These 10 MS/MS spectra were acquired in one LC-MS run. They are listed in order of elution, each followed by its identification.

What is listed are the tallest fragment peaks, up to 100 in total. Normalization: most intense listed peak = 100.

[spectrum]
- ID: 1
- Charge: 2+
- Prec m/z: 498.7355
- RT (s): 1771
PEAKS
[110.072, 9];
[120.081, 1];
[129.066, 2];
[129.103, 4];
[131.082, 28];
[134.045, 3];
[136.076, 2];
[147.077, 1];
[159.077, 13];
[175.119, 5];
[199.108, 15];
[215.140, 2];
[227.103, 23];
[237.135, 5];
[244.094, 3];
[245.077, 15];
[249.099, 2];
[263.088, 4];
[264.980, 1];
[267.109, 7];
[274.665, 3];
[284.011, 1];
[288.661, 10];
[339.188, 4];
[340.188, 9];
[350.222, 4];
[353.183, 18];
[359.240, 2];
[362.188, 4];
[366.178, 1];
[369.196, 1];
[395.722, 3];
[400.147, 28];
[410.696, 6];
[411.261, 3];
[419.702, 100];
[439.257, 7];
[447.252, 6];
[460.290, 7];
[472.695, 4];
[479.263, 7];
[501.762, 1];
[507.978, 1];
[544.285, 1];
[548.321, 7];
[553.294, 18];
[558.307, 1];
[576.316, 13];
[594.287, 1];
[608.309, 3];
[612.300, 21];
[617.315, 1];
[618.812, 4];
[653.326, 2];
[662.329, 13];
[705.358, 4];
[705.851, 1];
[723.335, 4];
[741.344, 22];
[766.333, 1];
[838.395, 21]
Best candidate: SAPEIVHED, 0.99
Modified residues: none
Formula: C42H65N11O17
Protein match: Cyclin-dependent kinase 16 (CDK16, Q00536)
Residues: 65-73
Species: Homo sapiens
Labelled peaks: 134.045 [y1], 263.088 [y2], 400.147 [y3], 612.300 [y5], 741.344 [y6], 838.395 [y7], 419.702 [y7^2+], 159.077 [b2], 245.077 [y2-H2O], 594.287 [y5-H2O], 723.335 [y6-H2O], 410.696 [y7-H2O^2+], 131.082 [a2], 199.108 [int PE-CO], 227.103 [int PE], 237.135 [int VH], 249.099 [int HE-H2O], 267.109 [int HE], 340.188 [int PEI], 350.222 [int IVH], 366.178 [int VHE], 439.257 [int PEIV], 479.263 [int EIVH], 576.316 [int PEIVH], 705.358 [int PEIVHE], 110.072 [imm(H)]

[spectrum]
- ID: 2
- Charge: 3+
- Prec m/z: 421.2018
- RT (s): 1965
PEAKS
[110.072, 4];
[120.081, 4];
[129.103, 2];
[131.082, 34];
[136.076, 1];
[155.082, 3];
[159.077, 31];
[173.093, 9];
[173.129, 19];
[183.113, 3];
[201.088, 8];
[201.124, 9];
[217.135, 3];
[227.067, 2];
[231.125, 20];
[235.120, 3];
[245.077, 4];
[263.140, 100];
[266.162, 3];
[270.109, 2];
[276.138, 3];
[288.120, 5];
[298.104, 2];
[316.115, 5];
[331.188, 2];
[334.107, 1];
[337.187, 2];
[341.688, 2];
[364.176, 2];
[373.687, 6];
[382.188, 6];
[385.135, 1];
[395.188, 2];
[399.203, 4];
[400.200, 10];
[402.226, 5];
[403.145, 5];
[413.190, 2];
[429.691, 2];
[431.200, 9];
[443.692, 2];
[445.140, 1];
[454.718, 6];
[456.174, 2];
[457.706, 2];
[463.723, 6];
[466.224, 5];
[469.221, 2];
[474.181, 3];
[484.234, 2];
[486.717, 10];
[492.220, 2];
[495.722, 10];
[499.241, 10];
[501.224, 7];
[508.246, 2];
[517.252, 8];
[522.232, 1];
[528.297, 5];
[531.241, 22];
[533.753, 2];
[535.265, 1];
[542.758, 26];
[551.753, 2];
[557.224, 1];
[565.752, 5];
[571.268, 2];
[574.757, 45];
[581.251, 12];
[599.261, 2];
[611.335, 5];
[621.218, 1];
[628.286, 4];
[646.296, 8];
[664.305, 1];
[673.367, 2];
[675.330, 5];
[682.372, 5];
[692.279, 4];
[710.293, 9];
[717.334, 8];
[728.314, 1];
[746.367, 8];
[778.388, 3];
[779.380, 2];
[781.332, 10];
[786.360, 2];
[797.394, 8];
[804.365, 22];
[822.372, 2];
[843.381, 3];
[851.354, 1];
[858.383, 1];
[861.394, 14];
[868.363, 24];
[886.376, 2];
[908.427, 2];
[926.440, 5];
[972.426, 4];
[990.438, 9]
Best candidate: ISAEDAM[Oxidation]KHPF, 0.99
Modified residues: oxidation on M7
Formula: C55H84N14O18S
Protein match: Cyclin-dependent kinase 16 (CDK16, Q00536)
Residues: 435-445
Species: Homo sapiens
Labelled peaks: 263.140 [y2], 400.200 [y3], 528.297 [y4], 675.330 [y5], 746.367 [y6], 373.687 [y6^2+], 861.394 [y7], 431.200 [y7^2+], 990.438 [y8], 495.722 [y8^2+], 531.241 [y9^2+], 574.757 [y10^2+], 201.124 [b2], 382.188 [y3-H2O], 611.335 [y5-CH4SO], 682.372 [y6-CH4SO], 341.688 [y6-CH4SO^2+], 797.394 [y7-CH4SO], 843.381 [y7-H2O], 399.203 [y7-CH4SO^2+], 926.440 [y8-CH4SO], 972.426 [y8-H2O], 463.723 [y8-CH4SO^2+], 486.717 [y8-H2O^2+], 499.241 [y9-CH4SO^2+], 522.232 [y9-H2O^2+], 542.758 [y10-CH4SO^2+], 565.752 [y10-H2O^2+], 183.113 [b2-H2O], 173.129 [a2], 131.082 [int SA-CO], 159.077 [int SA], 173.093 [int AE-CO], 201.088 [int AE], 227.067 [int ED-H2O], 235.120 [int HP], 245.077 [int ED], 266.162 [int KH], 270.109 [int SAE-H2O], 276.138 [int M[Oxidation]K], 288.120 [int SAE], 298.104 [int AED-H2O], 316.115 [int AED], 334.107 [int DAM[Oxidation]], 403.145 [int SAED], 484.234 [int AM[Oxidation]KH], 110.072 [imm(H)], 120.081 [imm(F)]

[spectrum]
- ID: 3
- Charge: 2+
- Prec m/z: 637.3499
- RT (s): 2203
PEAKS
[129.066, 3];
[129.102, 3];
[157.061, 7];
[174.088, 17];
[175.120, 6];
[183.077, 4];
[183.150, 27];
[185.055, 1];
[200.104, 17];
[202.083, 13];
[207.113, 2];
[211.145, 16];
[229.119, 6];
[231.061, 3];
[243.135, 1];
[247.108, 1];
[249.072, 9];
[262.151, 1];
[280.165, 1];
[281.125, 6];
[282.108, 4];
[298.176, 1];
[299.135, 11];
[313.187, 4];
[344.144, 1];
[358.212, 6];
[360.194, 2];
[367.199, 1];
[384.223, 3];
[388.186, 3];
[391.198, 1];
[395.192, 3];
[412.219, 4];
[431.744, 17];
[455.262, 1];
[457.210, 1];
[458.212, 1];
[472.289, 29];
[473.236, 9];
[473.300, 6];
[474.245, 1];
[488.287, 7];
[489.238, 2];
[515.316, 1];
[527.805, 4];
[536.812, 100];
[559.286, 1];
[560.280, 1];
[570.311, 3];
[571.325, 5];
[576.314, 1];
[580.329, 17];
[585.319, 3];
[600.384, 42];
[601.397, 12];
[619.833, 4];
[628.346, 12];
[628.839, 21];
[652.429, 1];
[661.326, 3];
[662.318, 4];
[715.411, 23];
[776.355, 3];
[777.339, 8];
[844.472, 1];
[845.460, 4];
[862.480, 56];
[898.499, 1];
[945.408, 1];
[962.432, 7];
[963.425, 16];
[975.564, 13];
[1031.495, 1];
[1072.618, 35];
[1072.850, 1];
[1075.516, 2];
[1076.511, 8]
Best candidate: NSPIFDKPLSR, 0.99
Modified residues: none
Formula: C57H92N16O17
Protein match: Cyclin-dependent kinase 16 (CDK16, Q00536)
Residues: 137-147
Species: Homo sapiens
Labelled peaks: 175.120 [y1], 262.151 [y2], 472.289 [y4], 600.384 [y5], 715.411 [y6], 358.212 [y6^2+], 862.480 [y7], 431.744 [y7^2+], 975.564 [y8], 488.287 [y8^2+], 1072.618 [y9], 536.812 [y9^2+], 580.329 [y10^2+], 202.083 [b2], 299.135 [b3], 412.219 [b4], 559.286 [b5], 455.262 [y4-NH3], 844.472 [y7-H2O], 845.460 [y7-NH3], 527.805 [y9-H2O^2+], 571.325 [y10-H2O^2+], 185.055 [b2-NH3], 281.125 [b3-H2O], 282.108 [b3-NH3], 395.192 [b4-NH3], 174.088 [a2], 384.223 [a4], 628.346 [precursor-H2O^2+], 628.839 [precursor-NH3^2+], 183.150 [int PI-CO], 211.145 [int PI], 280.165 [int SPI-H2O], 298.176 [int SPI], 391.198 [int FDK]

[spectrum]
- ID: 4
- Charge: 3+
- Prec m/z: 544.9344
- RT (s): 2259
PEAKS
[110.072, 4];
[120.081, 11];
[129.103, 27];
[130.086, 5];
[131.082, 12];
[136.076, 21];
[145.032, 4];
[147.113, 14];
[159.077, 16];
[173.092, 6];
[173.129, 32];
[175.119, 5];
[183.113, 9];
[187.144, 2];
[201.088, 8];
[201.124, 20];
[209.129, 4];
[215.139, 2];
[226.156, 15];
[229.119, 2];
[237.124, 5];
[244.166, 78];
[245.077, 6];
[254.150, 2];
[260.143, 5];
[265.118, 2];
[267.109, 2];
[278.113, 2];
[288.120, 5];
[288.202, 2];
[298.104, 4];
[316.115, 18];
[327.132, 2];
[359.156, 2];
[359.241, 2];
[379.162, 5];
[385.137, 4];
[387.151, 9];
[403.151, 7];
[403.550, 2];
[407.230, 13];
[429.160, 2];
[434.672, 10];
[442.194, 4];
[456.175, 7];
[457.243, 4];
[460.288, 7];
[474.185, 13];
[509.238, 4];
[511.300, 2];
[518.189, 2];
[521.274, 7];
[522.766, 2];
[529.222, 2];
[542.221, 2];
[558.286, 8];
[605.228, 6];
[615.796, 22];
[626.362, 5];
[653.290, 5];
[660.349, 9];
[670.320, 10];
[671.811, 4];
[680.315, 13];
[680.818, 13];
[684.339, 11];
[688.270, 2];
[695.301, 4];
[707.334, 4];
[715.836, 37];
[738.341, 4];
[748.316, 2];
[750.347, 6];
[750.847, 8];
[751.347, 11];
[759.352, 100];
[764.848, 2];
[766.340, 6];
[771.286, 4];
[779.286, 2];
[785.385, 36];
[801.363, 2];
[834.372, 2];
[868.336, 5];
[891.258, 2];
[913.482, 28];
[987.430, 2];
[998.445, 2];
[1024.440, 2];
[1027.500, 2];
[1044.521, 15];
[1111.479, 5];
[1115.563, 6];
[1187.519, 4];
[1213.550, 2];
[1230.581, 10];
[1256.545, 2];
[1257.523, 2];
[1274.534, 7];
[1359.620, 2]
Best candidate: LSNEEFKTYNYPK, 0.99
Modified residues: none
Formula: C75H109N17O24
Protein match: Cyclin-dependent kinase 16 (CDK16, Q00536)
Residues: 390-402
Species: Homo sapiens
Labelled peaks: 147.113 [y1], 244.166 [y2], 407.230 [y3], 521.274 [y4], 684.339 [y5], 785.385 [y6], 913.482 [y7], 457.243 [y7^2+], 201.124 [b2], 129.103 [y1-H2O], 130.086 [y1-NH3], 226.156 [y2-H2O], 751.347 [y12-H2O^2+], 183.113 [b2-H2O], 173.129 [a2], 379.162 [int TYN], 120.081 [imm(F)], 136.076 [imm(Y)]

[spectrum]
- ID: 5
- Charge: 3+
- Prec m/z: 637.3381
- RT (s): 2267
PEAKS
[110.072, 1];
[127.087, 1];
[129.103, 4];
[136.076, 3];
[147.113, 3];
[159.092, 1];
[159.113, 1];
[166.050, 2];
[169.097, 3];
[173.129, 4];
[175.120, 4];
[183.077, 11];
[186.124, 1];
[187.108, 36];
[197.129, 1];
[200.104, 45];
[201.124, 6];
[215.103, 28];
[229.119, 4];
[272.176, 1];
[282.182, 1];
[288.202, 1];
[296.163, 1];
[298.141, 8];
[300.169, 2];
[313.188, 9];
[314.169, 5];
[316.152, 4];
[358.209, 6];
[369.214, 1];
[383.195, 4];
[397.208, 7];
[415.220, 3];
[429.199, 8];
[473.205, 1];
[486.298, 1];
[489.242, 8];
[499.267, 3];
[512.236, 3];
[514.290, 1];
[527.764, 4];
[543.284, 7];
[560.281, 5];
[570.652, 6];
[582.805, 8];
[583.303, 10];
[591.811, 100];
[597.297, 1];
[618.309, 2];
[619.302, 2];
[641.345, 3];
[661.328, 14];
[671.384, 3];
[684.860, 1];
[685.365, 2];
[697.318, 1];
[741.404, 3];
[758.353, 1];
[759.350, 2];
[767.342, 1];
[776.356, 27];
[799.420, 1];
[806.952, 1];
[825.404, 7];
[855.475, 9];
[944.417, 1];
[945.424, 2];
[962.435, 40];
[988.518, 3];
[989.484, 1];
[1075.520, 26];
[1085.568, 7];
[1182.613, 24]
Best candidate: N[Deamidated]VVDISVPPTTDGQKPNK, 0.90
Modified residues: deamidation on N1
Formula: C82H136N22O30
Protein match: Ras-related protein Rab-11B (RAB11B, Q15907)
Residues: 194-211
Species: Homo sapiens
Labelled peaks: 147.113 [y1], 358.209 [y3], 671.384 [y6], 1085.568 [y10], 543.284 [y10^2+], 1182.613 [y11], 591.811 [y11^2+], 641.345 [y12^2+], 684.860 [y13^2+], 741.404 [y14^2+], 215.103 [b2], 314.169 [b3], 429.199 [b4], 129.103 [y1-H2O], 582.805 [y11-H2O^2+], 583.303 [y11-NH3^2+], 296.163 [b3-H2O], 187.108 [a2], 173.129 [int IS-CO], 197.129 [int VP], 201.124 [int IS], 229.119 [int DI], 298.141 [int DIS-H2O], 316.152 [int DIS], 397.208 [int PPTT], 415.220 [int VDIS], 512.236 [int PPTTD]

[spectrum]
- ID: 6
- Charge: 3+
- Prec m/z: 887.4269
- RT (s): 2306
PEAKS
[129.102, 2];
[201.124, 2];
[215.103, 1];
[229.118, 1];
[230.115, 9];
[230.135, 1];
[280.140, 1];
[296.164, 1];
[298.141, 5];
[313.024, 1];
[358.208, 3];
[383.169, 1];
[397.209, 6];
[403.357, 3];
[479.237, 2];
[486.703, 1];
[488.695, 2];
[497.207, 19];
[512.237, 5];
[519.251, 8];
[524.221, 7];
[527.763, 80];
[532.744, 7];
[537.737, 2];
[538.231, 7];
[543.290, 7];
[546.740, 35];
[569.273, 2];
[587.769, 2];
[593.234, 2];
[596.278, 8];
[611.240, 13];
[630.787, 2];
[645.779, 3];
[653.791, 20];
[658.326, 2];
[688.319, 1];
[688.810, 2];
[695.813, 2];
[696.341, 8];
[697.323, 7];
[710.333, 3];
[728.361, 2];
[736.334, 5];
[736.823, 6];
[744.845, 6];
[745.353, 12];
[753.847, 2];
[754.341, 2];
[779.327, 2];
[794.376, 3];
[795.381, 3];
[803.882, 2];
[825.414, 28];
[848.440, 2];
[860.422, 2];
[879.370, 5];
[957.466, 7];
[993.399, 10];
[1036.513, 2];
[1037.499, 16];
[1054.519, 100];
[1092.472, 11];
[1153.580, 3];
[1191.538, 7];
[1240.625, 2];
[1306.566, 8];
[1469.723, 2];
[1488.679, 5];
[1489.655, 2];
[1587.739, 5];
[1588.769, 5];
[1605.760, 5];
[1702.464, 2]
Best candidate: AAHDESPGNNVVDISVPPTTDGQKPN at M+1, 0.90
Modified residues: none
Formula: C111H175N33O43
Protein match: Ras-related protein Rab-11B (RAB11B, Q15907)
Residues: 185-210
Species: Homo sapiens
Labelled peaks: 230.115 [y2], 358.208 [y3], 543.290 [y5], 658.326 [y6], 860.422 [y8], 957.466 [y9], 479.237 [y9^2+], 1054.519 [y10], 527.763 [y10^2+], 1153.580 [y11], 1240.625 [y12], 280.140 [b3], 611.240 [b6], 383.169 [b8^2+], 879.370 [b9], 993.399 [b10], 497.207 [b10^2+], 1092.472 [b11], 546.740 [b11^2+], 1191.538 [b12], 596.278 [b12^2+], 1306.566 [b13], 653.791 [b13^2+], 710.333 [b14^2+], 753.847 [b15^2+], 1605.760 [b16], 1036.513 [y10-H2O], 1037.499 [y10-NH3], 519.251 [y10-NH3^2+], 825.414 [y16-NH3^2+], 593.234 [b6-H2O], 488.695 [b10-NH3^2+], 537.737 [b11-H2O^2+], 538.231 [b11-NH3^2+], 587.769 [b12-NH3^2+], 1488.679 [b15-H2O], 1489.655 [b15-NH3], 744.845 [b15-H2O^2+], 1587.739 [b16-H2O], 794.376 [b16-H2O^2+], 201.124 [int IS], 215.103 [int VD], 229.118 [int DI], 296.164 [int PPT], 397.209 [int PPTT], 512.237 [int PPTTD], 745.353 [b15-H2O^2+ iso1]

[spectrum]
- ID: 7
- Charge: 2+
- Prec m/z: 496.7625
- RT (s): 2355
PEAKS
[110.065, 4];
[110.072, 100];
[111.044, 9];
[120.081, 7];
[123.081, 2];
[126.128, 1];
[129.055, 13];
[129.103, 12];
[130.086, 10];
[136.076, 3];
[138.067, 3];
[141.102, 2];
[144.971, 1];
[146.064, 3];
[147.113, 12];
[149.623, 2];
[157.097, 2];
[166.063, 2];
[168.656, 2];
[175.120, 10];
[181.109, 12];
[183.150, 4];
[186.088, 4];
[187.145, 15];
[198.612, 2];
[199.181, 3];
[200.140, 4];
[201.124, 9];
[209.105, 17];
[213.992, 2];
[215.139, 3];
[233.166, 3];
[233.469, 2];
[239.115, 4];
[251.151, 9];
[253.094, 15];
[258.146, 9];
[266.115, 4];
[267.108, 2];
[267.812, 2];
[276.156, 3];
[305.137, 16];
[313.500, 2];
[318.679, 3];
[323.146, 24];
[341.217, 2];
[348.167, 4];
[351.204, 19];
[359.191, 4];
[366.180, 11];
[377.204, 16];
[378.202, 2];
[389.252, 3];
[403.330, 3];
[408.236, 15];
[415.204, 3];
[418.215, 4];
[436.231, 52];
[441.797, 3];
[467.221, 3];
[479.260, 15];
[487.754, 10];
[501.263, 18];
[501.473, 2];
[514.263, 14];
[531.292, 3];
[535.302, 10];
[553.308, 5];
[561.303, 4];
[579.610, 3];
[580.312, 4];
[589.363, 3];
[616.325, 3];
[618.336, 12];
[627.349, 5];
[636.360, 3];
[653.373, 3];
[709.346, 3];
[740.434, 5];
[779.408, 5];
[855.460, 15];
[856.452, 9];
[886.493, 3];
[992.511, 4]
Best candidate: HDIIHTEK, 0.99
Modified residues: none
Formula: C43H69N13O14
Protein match: Cyclin-dependent kinase 16 (CDK16, Q00536)
Residues: 227-234
Species: Homo sapiens
Labelled peaks: 147.113 [y1], 276.156 [y2], 377.204 [y3], 514.263 [y4], 627.349 [y5], 740.434 [y6], 855.460 [y7], 253.094 [b2], 366.180 [b3], 479.260 [b4], 616.325 [b5], 359.191 [b6^2+], 129.103 [y1-H2O], 130.086 [y1-NH3], 258.146 [y2-H2O], 348.167 [b3-H2O], 487.754 [precursor-H2O^2+], 110.072 [imm(H)]

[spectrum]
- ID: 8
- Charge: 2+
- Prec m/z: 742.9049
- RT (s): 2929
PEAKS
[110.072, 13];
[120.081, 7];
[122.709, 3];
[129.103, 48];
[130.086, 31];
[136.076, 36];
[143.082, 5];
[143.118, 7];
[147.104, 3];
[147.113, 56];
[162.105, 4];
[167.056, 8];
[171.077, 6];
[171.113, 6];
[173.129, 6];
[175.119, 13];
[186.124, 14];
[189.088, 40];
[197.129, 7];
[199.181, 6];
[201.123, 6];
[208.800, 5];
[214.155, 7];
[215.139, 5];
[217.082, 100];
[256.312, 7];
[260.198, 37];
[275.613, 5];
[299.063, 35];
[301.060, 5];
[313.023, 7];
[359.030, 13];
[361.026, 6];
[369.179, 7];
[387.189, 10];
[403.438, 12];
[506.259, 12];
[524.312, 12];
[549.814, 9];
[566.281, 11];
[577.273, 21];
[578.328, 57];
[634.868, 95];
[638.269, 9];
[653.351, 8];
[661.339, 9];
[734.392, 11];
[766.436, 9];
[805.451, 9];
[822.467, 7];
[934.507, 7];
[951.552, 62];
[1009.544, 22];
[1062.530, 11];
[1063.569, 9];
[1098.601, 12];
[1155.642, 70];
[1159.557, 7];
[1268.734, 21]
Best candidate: SEIGFGKLETYIK, 0.99
Modified residues: none
Formula: C69H109N15O21
Protein match: Cyclin-dependent kinase 16 (CDK16, Q00536)
Residues: 155-167
Species: Homo sapiens
Labelled peaks: 147.113 [y1], 260.198 [y2], 524.312 [y4], 653.351 [y5], 766.436 [y6], 951.552 [y8], 549.814 [y9^2+], 1155.642 [y10], 578.328 [y10^2+], 1268.734 [y11], 634.868 [y11^2+], 217.082 [b2], 387.189 [b4], 129.103 [y1-H2O], 130.086 [y1-NH3], 369.179 [b4-H2O], 661.339 [b12-NH3^2+], 189.088 [a2], 734.392 [precursor-NH3^2+], 143.118 [int IG-CO], 171.113 [int IG], 186.124 [int GK], 120.081 [imm(F)], 136.076 [imm(Y)]

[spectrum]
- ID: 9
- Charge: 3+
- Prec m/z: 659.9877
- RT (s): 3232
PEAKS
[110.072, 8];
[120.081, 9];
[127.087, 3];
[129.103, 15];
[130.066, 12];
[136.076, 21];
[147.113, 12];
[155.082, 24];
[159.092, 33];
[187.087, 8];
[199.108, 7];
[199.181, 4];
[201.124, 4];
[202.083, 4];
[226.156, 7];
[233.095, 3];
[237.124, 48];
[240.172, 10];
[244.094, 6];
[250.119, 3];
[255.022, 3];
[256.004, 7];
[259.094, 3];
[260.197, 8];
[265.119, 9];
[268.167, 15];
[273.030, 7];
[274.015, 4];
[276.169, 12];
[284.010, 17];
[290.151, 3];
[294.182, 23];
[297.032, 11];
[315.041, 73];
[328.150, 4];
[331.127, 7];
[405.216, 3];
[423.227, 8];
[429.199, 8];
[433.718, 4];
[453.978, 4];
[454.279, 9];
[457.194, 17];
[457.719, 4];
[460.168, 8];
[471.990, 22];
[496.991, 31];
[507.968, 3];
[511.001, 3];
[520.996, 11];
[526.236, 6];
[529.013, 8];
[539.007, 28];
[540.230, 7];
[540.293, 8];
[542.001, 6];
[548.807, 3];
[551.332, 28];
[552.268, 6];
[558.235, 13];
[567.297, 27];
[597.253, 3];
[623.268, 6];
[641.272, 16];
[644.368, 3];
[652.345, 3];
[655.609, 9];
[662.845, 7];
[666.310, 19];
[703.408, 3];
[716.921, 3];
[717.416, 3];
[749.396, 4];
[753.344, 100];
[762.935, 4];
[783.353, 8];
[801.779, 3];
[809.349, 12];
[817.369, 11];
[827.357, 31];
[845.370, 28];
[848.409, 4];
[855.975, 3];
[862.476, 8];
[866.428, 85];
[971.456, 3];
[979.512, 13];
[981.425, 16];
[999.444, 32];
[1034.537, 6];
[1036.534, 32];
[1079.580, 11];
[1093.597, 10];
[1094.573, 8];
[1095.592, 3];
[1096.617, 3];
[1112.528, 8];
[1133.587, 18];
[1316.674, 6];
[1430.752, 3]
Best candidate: TPTEETWPGILSNEEFK, 0.99
Modified residues: none
Formula: C89H132N20O31
Protein match: Cyclin-dependent kinase 16 (CDK16, Q00536)
Residues: 380-396
Species: Homo sapiens
Labelled peaks: 147.113 [y1], 294.182 [y2], 423.227 [y3], 552.268 [y4], 666.310 [y5], 753.344 [y6], 866.428 [y7], 433.718 [y7^2+], 979.512 [y8], 1036.534 [y9], 1133.587 [y10], 567.297 [y10^2+], 199.108 [b2], 429.199 [b4], 845.370 [b7], 999.444 [b9], 1112.528 [b10], 129.103 [y1-H2O], 276.169 [y2-H2O], 405.216 [y3-H2O], 540.230 [b5-H2O], 827.357 [b7-H2O], 981.425 [b9-H2O], 971.456 [a9], 127.087 [int PG-CO], 155.082 [int PG], 201.124 [int LS], 202.083 [int SN], 244.094 [int NE], 259.094 [int EE], 268.167 [int PGI], 328.150 [int PTE], 331.127 [int SNE], 457.194 [int PTEE], 460.168 [int SNEE], 120.081 [imm(F)], 159.092 [imm(W)]

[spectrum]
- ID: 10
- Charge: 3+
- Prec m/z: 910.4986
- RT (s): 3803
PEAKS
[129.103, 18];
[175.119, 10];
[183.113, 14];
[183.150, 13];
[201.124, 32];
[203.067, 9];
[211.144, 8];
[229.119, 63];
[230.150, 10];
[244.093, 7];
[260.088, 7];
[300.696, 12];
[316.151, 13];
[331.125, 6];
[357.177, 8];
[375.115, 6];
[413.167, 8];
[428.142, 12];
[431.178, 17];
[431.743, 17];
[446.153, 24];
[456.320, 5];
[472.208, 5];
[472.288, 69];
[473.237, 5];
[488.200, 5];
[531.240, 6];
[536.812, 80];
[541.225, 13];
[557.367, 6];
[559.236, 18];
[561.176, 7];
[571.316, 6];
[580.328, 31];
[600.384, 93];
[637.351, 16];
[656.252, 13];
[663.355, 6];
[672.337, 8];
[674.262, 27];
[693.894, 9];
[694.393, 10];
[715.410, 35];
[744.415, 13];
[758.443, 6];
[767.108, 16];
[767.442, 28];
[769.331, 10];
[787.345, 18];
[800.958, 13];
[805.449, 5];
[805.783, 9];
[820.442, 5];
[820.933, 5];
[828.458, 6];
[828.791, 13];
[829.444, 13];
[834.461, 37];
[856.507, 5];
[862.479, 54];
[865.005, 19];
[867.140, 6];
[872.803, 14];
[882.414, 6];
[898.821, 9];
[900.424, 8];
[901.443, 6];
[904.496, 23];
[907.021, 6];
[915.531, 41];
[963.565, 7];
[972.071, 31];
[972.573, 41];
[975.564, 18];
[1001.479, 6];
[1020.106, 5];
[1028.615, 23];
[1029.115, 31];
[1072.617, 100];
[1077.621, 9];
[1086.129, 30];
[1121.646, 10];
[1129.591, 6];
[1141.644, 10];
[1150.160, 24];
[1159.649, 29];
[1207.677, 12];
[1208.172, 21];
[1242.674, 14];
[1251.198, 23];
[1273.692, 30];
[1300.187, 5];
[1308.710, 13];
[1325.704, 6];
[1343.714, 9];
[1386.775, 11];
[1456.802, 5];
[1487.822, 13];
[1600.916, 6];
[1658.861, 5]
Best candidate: [Carbamyl]-RLPEGYLEKLTLNSPIFDKPLSR, 0.90
Modified residues: carbamylation on the N-terminus
Formula: C124H201N33O36
Protein match: Cyclin-dependent kinase 16 (CDK16, Q00536)
Residues: 125-147
Species: Homo sapiens
Labelled peaks: 175.119 [y1], 472.288 [y4], 600.384 [y5], 300.696 [y5^2+], 715.410 [y6], 862.479 [y7], 431.743 [y7^2+], 975.564 [y8], 1072.617 [y9], 536.812 [y9^2+], 1159.649 [y10], 580.328 [y10^2+], 1273.692 [y11], 637.351 [y11^2+], 1386.775 [y12], 693.894 [y12^2+], 1487.822 [y13], 744.415 [y13^2+], 1600.916 [y14], 800.958 [y14^2+], 865.005 [y15^2+], 1129.591 [b9], 1242.674 [b10], 829.444 [b14^2+], 1141.644 [y10-H2O], 820.442 [b14-H2O^2+], 820.933 [b14-NH3^2+], 904.496 [precursor-H2O^3+], 183.113 [int LS-H2O], 183.150 [int LP-CO], 201.124 [int LS], 211.144 [int LP], 456.320 [int KLTL], 473.237 [int PIFD], 694.393 [y12^2+ iso1]

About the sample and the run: The sample was obtained from Homo sapiens. Precursors were fragmented using HCD.